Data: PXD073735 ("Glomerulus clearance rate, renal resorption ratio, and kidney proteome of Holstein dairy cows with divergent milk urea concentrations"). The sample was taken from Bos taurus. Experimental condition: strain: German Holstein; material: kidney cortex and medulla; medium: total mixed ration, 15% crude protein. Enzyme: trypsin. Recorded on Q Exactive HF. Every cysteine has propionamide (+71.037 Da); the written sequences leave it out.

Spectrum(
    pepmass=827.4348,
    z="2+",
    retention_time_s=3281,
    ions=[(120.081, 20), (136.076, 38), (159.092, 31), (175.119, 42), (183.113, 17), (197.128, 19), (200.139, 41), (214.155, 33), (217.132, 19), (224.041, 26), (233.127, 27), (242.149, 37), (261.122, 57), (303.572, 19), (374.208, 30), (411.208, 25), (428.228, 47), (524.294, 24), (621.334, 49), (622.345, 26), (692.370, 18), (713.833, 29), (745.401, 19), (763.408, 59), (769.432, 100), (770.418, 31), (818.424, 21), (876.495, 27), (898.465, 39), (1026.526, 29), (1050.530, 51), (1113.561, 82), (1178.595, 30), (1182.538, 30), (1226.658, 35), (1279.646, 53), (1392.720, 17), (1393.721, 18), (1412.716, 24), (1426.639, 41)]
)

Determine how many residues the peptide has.
14 residues long.

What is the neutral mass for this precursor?
1652.855 Da [(m/z − 1.00728) × 2].

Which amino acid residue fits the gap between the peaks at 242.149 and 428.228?
The residue mass of tryptophan (W) is 186.079, which matches the gap of 186.079.

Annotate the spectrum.
175.119 y1; 374.208 y3; 769.432 y7; 898.465 y8; 1026.526 y9; 1113.561 y10; 1226.658 y11; 1412.716 y12; 763.408 y13(2+); 242.149 b2; 428.228 b3; 411.208 b3-17; 524.294 b4-17; 214.155 a2; 818.424 precursor-18(2+); 159.092 imm. W

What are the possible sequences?
QLWLSQEPGIQAQR (0.90)
Further peaks fit a co-eluting peptide: YPITQCLAAPSVYR/2 at m/z 826.93, with 261.122 b2; 621.334 y5; 692.370 y6; 876.495 y8; 1050.530 y9; 1178.595 y10; 1279.646 y11; 1392.720 y12